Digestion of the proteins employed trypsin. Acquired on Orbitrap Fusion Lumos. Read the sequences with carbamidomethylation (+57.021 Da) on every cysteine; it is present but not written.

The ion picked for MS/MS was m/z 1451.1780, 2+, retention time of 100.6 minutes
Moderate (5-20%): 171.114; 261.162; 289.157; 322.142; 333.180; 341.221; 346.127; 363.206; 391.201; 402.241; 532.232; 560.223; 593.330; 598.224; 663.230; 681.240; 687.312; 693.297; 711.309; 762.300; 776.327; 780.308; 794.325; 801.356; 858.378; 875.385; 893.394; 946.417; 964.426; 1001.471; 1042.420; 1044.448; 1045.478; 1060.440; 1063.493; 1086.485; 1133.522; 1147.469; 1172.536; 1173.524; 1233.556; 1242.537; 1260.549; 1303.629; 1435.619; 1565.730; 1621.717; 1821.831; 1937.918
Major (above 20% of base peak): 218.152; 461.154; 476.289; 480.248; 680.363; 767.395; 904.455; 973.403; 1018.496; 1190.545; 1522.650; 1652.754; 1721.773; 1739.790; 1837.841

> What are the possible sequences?
GILGYTEDDVVSSDFIGDNHSSIFDAK
Estimated confidence: confident, 99%

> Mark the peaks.
218.15: y2
333.18: y3
480.25: y4
593.33: y5
680.36: y6
767.40: y7
904.46: y8
1018.50: y9
1133.52: y10
1190.55: y11
1303.63: y12
1565.73: y14
1652.75: y15
1739.79: y16
1937.92: y18
171.11: b2
341.22: b4
964.43: b9
1063.49: b10
1001.47: y9-NH3
1172.54: y11-H2O
1173.52: y11-NH3
1721.77: y16-H2O
1821.83: y17-NH3
946.42: b9-H2O
1045.48: b10-H2O
261.16: FI internal
322.14: GYT internal
346.13: TED internal
461.15: TEDD internal

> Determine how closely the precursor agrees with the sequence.
The expected m/z is 1451.1749, making the error +2.1 ppm.

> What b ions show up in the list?
b2, b4, b9 and b10.

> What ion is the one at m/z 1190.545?
The peak at m/z 1190.545 is y11: the last 11 residues (GDNHSSIFDAK), charge 1+.